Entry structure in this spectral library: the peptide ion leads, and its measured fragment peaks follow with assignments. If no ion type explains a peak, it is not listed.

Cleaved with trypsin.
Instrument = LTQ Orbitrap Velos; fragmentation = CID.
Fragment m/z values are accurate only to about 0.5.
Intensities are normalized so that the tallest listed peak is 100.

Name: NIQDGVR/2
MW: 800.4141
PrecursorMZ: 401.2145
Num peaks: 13
175.07 3 y_1
200.04 36 a_2
228.01 28 b_2
331.15 4 y_3
344.17 7 y_6 2+
356.13 5 b_3
446.16 14 y_4
447.19 1 y_4 M+1
454.28 2 b_4-NH3
471.10 2 b_4
574.23 100 y_5
575.25 13 y_5 M+1
627.30 3 b_6
Posterior probability: 0.95